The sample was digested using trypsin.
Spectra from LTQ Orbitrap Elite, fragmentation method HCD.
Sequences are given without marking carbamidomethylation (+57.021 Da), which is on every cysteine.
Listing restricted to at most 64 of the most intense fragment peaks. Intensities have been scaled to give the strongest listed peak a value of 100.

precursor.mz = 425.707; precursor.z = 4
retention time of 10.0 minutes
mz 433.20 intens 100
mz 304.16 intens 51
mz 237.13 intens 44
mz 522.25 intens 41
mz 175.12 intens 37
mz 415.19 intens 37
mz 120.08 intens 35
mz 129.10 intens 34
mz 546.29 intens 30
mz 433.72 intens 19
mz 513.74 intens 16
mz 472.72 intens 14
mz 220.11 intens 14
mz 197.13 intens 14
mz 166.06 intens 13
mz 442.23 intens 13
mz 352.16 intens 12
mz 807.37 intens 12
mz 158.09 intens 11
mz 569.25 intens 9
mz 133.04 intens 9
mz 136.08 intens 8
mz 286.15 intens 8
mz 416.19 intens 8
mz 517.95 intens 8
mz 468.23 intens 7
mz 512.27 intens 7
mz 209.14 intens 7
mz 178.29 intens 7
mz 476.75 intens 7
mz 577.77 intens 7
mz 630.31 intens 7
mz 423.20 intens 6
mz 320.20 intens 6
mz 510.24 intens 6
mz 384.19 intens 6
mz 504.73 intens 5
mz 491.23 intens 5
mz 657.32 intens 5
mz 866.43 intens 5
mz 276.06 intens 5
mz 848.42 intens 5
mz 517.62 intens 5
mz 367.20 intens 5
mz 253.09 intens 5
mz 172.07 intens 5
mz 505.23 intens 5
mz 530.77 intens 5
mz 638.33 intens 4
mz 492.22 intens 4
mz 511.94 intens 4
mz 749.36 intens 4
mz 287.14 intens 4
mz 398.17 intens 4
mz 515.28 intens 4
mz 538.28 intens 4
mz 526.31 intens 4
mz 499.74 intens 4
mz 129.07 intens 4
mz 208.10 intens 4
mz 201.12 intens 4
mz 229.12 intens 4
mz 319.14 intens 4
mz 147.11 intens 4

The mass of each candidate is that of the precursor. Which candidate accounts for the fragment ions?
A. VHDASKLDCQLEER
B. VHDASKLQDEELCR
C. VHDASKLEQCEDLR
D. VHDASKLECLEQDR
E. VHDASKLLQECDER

Select A (VHDASKLDCQLEER). Tally of matched b and y ions: 13 for A, 6 for B, 7 for C, 6 for D and 7 for E.

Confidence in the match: 99%
Marked peaks: 175.12 -> y1 +R | 304.16 -> y2 +E | 433.20 -> y3 +E | 546.29 -> y4 +L | 237.13 -> b2 +VH | 352.16 -> b3 +D | 423.20 -> b4 +A | 510.24 -> b5 +S | 638.33 -> b6 +K | 866.43 -> b8 +LD | 433.72 -> b8(2+) | 513.74 -> b9(2+) +C | 577.77 -> b10(2+) +Q | 158.09 -> y1-17 | 286.15 -> y2-18 | 287.14 -> y2-17 | 415.19 -> y3-18 | 208.10 -> y3-18(2+) | 657.32 -> y5-17 | 630.31 -> y10-18(2+) | 492.22 -> b5-18 | 367.20 -> b7-18(2+) | 848.42 -> b8-18 | 504.73 -> b9-18(2+) | 505.23 -> b9-17(2+) | 569.25 -> b10-17(2+) | 209.14 -> a2 | 201.12 -> internal LD-28 | 229.12 -> internal LD | 253.09 -> internal HD | 276.06 -> internal DC | 133.04 -> imm C(cam)